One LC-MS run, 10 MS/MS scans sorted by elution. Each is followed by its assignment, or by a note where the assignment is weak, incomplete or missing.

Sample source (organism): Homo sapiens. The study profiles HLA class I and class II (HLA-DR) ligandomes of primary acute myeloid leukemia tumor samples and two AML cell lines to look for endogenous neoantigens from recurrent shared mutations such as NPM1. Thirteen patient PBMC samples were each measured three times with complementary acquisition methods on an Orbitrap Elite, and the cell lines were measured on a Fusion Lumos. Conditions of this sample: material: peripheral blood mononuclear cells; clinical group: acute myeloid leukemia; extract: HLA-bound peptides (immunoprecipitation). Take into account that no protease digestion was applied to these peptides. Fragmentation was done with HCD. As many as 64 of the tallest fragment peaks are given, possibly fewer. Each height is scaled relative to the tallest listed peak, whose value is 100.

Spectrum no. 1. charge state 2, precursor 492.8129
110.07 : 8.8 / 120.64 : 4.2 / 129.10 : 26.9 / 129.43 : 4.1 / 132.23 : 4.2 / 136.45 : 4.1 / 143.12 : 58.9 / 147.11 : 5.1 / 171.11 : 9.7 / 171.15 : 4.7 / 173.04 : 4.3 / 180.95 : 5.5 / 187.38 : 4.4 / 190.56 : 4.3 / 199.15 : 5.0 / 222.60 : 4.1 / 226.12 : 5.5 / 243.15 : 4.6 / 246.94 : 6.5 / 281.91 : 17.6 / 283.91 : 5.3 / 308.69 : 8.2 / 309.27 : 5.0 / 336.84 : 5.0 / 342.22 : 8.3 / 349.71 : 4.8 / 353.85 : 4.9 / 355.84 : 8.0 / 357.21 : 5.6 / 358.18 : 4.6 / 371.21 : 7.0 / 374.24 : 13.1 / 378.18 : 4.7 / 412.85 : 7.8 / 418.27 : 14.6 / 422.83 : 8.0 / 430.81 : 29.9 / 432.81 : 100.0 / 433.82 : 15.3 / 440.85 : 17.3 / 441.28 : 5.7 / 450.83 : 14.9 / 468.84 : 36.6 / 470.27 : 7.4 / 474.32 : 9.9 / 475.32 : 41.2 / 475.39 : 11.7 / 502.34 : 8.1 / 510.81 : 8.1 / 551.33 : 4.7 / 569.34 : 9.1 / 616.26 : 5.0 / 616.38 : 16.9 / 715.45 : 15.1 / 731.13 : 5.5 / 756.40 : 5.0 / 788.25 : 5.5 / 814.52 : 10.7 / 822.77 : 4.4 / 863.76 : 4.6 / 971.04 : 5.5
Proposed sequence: GIVVNKQVK [99%]
Theoretical neutral mass: 983.6128 Da
Protein: Large ribosomal subunit protein eL21 (RPL21, P46778)
Fragment ions: 143.12: a2+, 129.10: y1-H2O+, 616.38: y5+, 715.45: y6+, 374.24: y3+, 814.52: y7+, 171.11: b2+, 342.22: VNK internal, 308.69: y5++, 502.34: y4+, 470.27: VNKQ internal, 371.21: NKQ internal, 441.28: VVNK internal, 357.21: y3-NH3+, 147.11: y1+, 349.71: y6-NH3++

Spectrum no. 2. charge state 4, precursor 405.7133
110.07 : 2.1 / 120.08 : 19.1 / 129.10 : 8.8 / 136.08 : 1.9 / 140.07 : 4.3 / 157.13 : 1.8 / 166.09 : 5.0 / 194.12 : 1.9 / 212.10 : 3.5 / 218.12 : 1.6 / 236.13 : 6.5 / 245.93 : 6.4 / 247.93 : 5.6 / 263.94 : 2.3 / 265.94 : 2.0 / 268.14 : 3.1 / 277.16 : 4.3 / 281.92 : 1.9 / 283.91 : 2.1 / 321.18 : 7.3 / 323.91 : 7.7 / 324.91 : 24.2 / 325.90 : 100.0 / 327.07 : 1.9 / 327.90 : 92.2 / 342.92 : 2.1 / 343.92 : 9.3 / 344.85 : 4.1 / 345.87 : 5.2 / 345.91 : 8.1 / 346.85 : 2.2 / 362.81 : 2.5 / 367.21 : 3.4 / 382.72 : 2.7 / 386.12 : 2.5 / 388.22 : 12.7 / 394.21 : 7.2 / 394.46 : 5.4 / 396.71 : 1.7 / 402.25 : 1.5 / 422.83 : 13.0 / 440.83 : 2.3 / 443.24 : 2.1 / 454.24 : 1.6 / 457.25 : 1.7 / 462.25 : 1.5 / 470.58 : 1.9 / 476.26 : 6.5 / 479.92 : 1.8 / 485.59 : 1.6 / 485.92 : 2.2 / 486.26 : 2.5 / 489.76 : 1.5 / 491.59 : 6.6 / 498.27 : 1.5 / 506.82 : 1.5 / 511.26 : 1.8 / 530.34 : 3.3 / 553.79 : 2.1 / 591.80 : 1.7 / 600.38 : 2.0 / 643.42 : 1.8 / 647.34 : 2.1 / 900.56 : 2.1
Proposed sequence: (-17.03)-QRVSGNTSRRGKSGF [90%]
Theoretical neutral mass: 1618.8288 Da
Protein: Heterogeneous nuclear ribonucleoproteins C1/C2 (HNRNPC, P07910)
Fragment ions: 120.08: immonium F, 166.09: y1+, 367.21: b3+, 268.14: b2+, 486.26: b14+++ 13C2, 485.92: b14+++ 13C, 647.34: b12-NH3++, 511.26: b5+, 591.80: b11++, 454.24: b4+, 485.59: b14+++, 498.27: y9++, 489.76: y9-NH3++

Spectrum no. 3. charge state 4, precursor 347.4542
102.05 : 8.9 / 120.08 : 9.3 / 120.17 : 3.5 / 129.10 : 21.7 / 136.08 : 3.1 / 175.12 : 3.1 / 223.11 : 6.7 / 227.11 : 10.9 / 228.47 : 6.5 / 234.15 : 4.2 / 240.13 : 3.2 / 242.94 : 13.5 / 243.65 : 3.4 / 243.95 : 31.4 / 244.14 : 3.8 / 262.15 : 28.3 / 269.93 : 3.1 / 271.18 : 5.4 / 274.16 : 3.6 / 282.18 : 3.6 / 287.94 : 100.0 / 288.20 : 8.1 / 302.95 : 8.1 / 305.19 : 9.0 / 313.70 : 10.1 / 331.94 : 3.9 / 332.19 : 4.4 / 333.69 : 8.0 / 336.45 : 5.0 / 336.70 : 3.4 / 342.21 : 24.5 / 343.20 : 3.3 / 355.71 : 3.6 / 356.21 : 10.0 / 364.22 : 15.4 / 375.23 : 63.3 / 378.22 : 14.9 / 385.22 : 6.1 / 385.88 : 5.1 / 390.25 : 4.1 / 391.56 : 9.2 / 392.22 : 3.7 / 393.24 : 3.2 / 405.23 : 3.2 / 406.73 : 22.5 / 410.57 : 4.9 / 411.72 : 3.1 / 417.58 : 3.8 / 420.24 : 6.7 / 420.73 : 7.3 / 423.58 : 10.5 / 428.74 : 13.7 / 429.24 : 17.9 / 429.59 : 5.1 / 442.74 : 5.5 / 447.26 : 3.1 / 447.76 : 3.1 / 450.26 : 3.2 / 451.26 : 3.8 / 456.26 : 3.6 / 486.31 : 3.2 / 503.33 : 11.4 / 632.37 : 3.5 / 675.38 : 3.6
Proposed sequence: TPRRPFEKSRL [90%]
Theoretical neutral mass: 1385.7892 Da
Protein: Small ribosomal subunit protein uS4 (RPS9, P46781)
Fragment ions: 375.23: y3+, 378.22: b6++, 503.33: y4+, 120.08: immonium F, 102.05: immonium E, 288.20: y2+, 442.74: b7++, 271.18: y2-NH3+, 632.37: y5+, 243.65: y4-NH3++, 486.31: y4-NH3+

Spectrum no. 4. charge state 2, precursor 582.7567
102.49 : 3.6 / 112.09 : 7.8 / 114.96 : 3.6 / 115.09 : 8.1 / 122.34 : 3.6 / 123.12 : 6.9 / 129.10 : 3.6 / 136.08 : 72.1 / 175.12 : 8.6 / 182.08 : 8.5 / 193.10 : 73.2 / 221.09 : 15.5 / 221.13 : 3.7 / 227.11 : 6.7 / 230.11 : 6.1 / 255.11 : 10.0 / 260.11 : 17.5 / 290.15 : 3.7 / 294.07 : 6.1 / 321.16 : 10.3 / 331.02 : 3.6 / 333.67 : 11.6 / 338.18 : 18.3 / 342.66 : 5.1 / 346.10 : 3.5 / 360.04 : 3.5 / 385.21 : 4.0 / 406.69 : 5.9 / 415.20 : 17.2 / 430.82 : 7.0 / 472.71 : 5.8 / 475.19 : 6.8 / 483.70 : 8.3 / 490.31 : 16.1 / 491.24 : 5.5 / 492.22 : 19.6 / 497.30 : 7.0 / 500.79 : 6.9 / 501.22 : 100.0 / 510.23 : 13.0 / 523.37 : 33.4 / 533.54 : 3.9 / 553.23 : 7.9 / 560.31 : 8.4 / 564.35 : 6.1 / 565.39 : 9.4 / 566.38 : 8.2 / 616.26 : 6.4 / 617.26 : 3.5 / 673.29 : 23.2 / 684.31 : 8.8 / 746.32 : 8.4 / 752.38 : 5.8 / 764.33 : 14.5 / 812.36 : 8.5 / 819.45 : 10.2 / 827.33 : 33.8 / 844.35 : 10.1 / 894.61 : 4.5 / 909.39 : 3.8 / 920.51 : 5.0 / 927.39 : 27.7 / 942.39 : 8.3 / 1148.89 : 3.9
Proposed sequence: GYDRGYDRY [99%]
Theoretical neutral mass: 1163.4996 Da
Protein: Transformer-2 protein homolog alpha (TRA2A, Q13595)
Fragment ions: 193.10: a2+, 136.08: immonium Y, 827.33: b7+, 927.39: y7-NH3+, 673.29: y5+, 492.22: b4+, 338.18: y2+, 415.20: y6++, 221.09: b2+, 321.16: y2-NH3+, 812.36: y6-NH3+, 182.08: y1+, 483.70: b8-NH3++, 112.09: immonium R-NH3, 475.19: b4-NH3+, 616.26: y4+, 406.69: y6-NH3++, 472.71: y7++

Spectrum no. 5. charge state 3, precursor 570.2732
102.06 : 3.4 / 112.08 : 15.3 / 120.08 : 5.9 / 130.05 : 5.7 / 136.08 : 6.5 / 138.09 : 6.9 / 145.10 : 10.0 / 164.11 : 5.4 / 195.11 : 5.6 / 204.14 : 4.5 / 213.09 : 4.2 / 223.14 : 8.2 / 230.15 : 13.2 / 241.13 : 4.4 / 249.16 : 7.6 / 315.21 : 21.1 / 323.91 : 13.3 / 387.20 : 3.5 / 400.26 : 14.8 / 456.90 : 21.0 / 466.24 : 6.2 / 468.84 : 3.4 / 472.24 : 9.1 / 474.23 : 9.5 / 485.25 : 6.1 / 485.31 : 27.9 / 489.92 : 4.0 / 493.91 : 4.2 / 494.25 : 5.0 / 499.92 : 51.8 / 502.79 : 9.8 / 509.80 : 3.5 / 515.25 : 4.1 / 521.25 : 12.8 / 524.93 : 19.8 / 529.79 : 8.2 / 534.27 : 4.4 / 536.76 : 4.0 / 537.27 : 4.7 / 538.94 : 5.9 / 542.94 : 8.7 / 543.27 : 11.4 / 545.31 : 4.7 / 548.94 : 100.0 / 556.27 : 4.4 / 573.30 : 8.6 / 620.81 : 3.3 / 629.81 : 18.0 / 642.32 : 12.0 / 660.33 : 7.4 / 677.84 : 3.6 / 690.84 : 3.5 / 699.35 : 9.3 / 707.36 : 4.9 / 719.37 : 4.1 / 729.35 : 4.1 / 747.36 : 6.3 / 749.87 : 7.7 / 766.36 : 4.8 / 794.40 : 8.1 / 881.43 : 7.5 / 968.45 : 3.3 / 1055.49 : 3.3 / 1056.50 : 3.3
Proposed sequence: (+42.01)-STRSVSSSSYRRM(+15.99)F [90%]
Theoretical neutral mass: 1707.7999 Da
Protein: Vimentin (VIM, P08670)
Fragment ions: 548.94: prec-CH4SO+++, 642.32: b6-H2O+, 474.23: b4+, 573.30: b5+, 660.33: b6+, 136.08: immonium Y, 747.36: b7+, 120.08: immonium F, 130.05: b1+, 545.31: a5+, 556.27: b5-NH3+, 213.09: b2-H2O+, 729.35: b7-H2O+, 719.37: a7+, 387.20: b3+, 102.06: a1+

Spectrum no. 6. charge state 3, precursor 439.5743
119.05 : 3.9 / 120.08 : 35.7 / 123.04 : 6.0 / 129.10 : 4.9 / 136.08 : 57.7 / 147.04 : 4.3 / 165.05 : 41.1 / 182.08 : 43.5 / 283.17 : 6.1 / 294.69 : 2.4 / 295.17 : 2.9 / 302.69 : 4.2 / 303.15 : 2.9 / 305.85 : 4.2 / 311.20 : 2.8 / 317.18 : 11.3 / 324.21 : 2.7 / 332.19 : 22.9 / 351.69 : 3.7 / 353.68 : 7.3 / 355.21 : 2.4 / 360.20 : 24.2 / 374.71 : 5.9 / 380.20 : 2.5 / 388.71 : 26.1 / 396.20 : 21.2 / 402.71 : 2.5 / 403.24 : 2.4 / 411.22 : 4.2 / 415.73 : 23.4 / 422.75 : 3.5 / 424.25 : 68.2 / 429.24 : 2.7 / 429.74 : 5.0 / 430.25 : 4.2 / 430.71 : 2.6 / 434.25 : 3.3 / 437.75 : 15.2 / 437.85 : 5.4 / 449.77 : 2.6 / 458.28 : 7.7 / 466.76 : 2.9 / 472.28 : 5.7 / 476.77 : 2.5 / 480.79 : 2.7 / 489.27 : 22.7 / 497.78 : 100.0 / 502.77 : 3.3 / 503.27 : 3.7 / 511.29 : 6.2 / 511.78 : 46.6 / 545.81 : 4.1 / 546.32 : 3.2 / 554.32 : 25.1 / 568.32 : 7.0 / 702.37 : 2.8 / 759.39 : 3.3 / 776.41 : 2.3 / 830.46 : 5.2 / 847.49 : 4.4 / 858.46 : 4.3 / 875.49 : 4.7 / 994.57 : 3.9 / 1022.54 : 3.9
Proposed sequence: YRRKDGVFLY [99%]
Theoretical neutral mass: 1315.7037 Da
Protein: Large ribosomal subunit protein uL14 (RPL23, P62829)
Fragment ions: 136.08: immonium Y, 511.78: b8++, 182.08: y1+, 120.08: immonium F, 388.71: b6++, 360.20: b5++, 568.32: b9++, 429.74: b7-NH3++, 875.49: b7+, 847.49: a7+, 858.46: b7-NH3+, 302.69: b4++, 351.69: b5-NH3++, 503.27: b8-NH3++, 759.39: b6-NH3+, 502.77: b8-H2O++, 303.15: b2-NH3+, 295.17: y2+, 702.37: b5-NH3+, 429.24: b7-H2O++, 380.20: b6-NH3++, 776.41: b6+

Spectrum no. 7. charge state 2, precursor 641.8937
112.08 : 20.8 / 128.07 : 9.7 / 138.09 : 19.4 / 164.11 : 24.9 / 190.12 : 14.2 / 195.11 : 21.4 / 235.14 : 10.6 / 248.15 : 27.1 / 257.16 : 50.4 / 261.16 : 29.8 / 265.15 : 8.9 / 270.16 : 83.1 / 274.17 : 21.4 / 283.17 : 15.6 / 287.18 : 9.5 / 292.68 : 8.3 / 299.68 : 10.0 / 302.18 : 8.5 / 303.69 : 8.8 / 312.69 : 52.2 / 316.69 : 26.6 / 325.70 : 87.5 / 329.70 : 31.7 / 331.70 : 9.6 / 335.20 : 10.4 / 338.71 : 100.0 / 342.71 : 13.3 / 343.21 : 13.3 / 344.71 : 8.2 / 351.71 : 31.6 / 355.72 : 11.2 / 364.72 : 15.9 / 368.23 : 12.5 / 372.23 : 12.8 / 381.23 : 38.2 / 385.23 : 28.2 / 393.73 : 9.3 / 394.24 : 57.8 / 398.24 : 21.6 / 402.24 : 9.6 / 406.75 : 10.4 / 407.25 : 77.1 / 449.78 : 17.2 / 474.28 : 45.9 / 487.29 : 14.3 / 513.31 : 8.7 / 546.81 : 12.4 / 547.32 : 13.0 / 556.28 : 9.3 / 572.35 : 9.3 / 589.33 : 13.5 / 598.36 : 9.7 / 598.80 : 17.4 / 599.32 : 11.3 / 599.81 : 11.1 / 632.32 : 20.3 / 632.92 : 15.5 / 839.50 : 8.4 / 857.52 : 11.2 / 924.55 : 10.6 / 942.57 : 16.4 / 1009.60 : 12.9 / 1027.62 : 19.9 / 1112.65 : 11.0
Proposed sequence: unassigned

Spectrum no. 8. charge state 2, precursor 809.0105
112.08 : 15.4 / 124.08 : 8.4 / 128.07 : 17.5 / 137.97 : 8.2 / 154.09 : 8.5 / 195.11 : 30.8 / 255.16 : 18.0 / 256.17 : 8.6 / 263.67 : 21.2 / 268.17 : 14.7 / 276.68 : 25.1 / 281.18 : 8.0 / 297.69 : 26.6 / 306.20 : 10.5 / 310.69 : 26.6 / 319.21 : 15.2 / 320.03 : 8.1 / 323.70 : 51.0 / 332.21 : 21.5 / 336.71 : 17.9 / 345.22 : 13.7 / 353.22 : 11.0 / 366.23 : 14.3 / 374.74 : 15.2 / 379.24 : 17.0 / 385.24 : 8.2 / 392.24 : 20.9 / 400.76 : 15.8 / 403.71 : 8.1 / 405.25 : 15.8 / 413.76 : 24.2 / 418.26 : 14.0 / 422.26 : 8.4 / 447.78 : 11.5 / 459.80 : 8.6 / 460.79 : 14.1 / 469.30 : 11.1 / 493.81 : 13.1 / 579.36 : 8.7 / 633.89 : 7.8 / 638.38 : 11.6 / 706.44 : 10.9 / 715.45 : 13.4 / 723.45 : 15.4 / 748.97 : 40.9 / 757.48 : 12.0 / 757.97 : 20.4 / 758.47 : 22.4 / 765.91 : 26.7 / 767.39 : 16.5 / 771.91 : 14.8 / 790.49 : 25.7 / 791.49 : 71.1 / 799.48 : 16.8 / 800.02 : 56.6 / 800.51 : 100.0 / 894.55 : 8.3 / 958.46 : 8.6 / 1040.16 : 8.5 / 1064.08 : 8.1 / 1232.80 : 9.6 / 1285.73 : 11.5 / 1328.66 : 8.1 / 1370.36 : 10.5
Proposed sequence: none found

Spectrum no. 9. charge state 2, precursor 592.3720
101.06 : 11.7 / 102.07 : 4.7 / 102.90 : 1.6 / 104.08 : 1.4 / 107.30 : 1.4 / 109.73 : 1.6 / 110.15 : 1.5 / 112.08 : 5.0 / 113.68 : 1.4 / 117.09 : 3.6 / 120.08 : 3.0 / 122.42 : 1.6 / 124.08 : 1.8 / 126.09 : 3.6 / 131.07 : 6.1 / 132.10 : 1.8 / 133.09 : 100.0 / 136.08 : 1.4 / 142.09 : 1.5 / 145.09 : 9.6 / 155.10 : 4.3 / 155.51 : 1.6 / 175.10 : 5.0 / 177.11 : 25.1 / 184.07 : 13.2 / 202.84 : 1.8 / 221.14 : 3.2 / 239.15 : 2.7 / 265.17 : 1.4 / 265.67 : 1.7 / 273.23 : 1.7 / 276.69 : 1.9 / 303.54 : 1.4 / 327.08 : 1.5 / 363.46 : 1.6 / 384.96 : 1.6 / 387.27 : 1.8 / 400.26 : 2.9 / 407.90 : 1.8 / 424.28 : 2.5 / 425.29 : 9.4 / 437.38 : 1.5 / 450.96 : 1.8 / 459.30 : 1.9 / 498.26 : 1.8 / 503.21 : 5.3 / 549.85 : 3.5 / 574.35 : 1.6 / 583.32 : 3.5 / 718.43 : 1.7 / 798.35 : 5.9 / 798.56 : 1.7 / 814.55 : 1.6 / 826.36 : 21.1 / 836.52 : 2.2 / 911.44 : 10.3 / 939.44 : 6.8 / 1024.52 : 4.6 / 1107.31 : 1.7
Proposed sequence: unassigned

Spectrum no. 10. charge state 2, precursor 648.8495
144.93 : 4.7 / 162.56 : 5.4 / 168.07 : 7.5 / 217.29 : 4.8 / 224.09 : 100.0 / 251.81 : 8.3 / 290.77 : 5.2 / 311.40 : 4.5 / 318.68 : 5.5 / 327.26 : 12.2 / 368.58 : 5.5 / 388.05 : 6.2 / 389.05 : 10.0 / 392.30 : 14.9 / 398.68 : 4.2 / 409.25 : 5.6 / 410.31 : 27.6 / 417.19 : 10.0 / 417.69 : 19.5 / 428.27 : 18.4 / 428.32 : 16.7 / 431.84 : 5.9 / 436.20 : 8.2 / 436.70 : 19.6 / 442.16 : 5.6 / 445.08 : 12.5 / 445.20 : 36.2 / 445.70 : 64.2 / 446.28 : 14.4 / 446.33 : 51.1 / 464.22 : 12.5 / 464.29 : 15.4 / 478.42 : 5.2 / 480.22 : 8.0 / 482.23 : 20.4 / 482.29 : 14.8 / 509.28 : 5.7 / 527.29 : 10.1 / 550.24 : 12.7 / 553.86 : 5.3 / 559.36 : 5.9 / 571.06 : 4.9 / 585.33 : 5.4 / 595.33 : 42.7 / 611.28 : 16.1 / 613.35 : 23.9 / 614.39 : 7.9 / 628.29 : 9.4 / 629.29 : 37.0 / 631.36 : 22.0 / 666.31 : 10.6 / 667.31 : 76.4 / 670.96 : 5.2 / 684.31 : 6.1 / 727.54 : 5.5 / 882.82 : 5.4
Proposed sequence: no reliable match